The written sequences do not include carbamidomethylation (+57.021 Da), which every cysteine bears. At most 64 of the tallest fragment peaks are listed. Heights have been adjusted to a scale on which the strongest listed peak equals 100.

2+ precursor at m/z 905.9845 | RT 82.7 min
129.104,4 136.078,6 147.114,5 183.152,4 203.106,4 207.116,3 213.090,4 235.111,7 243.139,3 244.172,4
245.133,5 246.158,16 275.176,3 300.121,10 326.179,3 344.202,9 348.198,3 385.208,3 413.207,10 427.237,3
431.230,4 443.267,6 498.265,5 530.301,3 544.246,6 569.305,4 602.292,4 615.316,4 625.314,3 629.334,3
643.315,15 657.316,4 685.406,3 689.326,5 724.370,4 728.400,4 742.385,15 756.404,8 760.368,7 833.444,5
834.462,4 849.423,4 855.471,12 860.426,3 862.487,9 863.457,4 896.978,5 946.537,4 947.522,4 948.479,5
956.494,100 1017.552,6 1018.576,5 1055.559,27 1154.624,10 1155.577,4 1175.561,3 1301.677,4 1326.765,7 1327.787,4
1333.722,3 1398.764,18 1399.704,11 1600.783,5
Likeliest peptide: IPDSPFVVPVASPSGDAR (almost certain)
Modifications: none; Calculated monoisotopic mass: 1809.9261 Da; Error: +15.6 ppm; Cleavages seen: 12 of 17; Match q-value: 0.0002; Order not shown by the fragments: P9-V10, P13-D16, A17-R18
Explained peaks:
y2	246.158
y6	602.292
y7	689.326
y8	760.368
y10	956.494
y11	1055.559
y12	1154.624
y13	1301.677
y14	1398.764
y16	1600.783
y17(2+)	849.423
b3	326.179
b4	413.207
b6	657.316
b7	756.404
b8	855.471
y12-NH3(2+)	569.305
a2	183.152
a4	385.208
a6	629.334
a7	728.400
p-H2O(2+)	896.978
internal PD	213.090
internal PDS	300.121
internal PFV	344.202
internal SPFV	431.230
internal PFVV	443.267
internal PDSPF	544.246
internal PDSPFV	643.315

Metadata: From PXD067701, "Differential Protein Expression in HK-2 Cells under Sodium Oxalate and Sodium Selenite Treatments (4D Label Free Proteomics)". Organism: Homo sapiens. Sample details: strain: HK-2; material: cells. Proteins were subjected to digestion with trypsin. Mass spectrometer: Q Exactive. Fragmentation method: HCD.